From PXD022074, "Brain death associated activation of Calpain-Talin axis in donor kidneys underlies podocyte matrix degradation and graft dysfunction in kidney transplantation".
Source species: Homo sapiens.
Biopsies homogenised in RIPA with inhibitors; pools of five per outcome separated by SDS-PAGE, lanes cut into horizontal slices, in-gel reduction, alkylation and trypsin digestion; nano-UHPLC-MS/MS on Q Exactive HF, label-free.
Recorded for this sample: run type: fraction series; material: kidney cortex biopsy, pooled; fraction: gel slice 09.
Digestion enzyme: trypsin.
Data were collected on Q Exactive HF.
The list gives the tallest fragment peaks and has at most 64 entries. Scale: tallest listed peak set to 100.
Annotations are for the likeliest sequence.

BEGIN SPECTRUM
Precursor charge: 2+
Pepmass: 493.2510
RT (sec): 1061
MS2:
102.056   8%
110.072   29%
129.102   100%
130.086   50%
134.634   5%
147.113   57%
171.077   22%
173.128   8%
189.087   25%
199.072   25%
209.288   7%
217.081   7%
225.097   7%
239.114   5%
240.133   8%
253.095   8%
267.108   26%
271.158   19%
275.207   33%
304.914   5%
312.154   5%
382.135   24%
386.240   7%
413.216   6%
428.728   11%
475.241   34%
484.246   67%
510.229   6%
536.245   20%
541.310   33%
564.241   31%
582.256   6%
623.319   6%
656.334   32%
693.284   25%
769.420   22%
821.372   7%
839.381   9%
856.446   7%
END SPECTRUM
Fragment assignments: 102.056 (a1), 110.072 (immonium H), 129.102 (y1-H2O), 130.086 (y1-NH3), 147.113 (y1), 189.087 (a2), 199.072 (b2-H2O), 217.081 (b2), 225.097 (int. DH-CO), 239.114 (int. HE-CO), 253.095 (int. DH), 267.108 (int. HE), 271.158 (y4²⁺), 275.207 (y2), 312.154 (b3-H2O), 382.135 (int. DHE), 386.240 (y3-H2O), 428.728 (y7²⁺), 484.246 (precursor-H2O²⁺), 510.229 (int. DHEK), 541.310 (y4), 564.241 (b5-H2O), 582.256 (b5), 656.334 (y5), 693.284 (b6-H2O), 769.420 (y6), 821.372 (b7-H2O), 839.381 (b7), 856.446 (y7)
Peptide: ESIDHEKK 99%
Mods: none; Formula: C41H68N12O16; Calculated mass: 984.4876 Da; Precursor mass error: -0.2 ppm; Matched intensity: 85%; Bond coverage: 7 of 7; Taxon: Homo sapiens; Neutral mass: 984.487 Da